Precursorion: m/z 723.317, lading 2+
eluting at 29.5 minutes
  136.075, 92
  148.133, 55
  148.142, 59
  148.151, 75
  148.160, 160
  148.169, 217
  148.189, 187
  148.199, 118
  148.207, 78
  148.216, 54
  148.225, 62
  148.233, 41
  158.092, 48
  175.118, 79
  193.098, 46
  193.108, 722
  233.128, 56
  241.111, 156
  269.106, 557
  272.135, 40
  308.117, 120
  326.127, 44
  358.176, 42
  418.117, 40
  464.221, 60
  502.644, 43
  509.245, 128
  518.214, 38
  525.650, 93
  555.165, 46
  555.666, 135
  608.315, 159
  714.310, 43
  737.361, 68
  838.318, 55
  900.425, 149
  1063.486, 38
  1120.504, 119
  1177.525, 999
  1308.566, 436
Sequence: HMGGYYEVGYGGR (prob. 0.99)
Molecular formula: C64H88N18O19S
Intensity explained: 58%
Bond coverage: 9 of 12
Explained peaks: 136.075 is imm(Y); 158.092 is y1-NH3; 175.118 is y1; 241.111 is a2; 269.106 is b2; 272.135 is y3-NH3; 308.117 is b3-H2O; 326.127 is b3; 509.245 is y5; 608.315 is y6; 714.310 is p-H2O^2; 737.361 is y7; 838.318 is b7; 900.425 is y8; 1063.486 is y9; 1120.504 is y10; 1177.525 is y11; 1308.566 is y12

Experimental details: Proteolytic enzyme: trypsin. Spectrometer: Orbitrap Fusion.